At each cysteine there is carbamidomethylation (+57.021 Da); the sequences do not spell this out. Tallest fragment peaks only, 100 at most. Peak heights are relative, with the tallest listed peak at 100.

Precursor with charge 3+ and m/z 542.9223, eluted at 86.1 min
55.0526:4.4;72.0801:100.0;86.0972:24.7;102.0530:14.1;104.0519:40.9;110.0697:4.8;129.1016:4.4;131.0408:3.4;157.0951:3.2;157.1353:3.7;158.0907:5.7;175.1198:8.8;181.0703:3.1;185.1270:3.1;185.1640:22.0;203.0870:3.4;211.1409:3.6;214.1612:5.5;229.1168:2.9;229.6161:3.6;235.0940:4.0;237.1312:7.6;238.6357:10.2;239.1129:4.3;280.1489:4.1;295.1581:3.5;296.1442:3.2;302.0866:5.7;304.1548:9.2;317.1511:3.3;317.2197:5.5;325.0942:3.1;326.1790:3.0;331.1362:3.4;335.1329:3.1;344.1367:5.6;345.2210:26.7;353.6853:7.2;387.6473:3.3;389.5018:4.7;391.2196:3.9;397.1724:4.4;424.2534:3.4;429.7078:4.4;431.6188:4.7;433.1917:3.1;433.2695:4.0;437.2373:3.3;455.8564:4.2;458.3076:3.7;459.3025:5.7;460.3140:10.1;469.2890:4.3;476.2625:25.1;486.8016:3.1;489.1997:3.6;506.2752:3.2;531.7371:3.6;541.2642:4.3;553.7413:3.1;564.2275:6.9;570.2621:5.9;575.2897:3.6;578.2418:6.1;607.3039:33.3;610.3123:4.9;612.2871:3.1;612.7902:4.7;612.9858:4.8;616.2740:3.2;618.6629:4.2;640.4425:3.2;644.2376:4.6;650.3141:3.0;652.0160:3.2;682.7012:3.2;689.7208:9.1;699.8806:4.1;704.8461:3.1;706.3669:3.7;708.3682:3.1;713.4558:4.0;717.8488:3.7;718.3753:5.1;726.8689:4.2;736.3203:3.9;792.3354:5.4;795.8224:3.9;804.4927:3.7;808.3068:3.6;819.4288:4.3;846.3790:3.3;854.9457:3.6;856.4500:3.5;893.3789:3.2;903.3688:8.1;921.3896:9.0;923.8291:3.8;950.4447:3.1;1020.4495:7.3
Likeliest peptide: IN[Deamidated]GEYVDEVMMAVR
P(correct): 98%
Modified residues: deamidation on N2
Calculated mass: 1625.7429 Da
Bond coverage: 9 of 13
Protein: Acetyl transferase (hat-1, I3R862)
Protein's organism: Haloferax mediterranei
Observed mass: 1625.745 Da
Order taken from the database: I1-N2, G3-Y5, A12-V13
Fragment matches:
immonium V: 72.0801
immonium L/I: 86.0972
immonium E: 102.0530
immonium M: 104.0519
y1-NH3: 158.0907
y1: 175.1198
b2: 229.1168
y4++: 238.6357
y5++: 304.1548
y3: 345.2210
y6++: 353.6853
b4-H2O: 397.1724
internal VMMA: 433.1917
y4: 476.2625
b5: 578.2418
y5: 607.3039
y6: 706.3669
b7: 792.3354
a8: 893.3789
b8-H2O: 903.3688
b8: 921.3896
y8: 950.4447
b9: 1020.4495

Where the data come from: The sample material stems from Haloferax mediterranei ATCC 33500. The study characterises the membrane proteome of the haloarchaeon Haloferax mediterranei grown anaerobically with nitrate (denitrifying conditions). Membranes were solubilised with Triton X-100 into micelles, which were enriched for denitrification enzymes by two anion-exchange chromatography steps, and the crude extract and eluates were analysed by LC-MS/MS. Conditions of this sample: strain: R-4 (ATCC 33500); material: membrane fraction (detergent micelles); genotype: wild type; treatment: anaerobic with 50 mM nitrate (denitrifying); time: 6 days anaerobic incubation; medium: 20% salt water with 0.5% yeast extract; extract: Triton X-100 solubilised membrane proteins; method: reversed-phase peptide LC, positive ESI QTOF, Auto MS/MS. The enzyme used for digestion was trypsin. The fragmentation method was CID.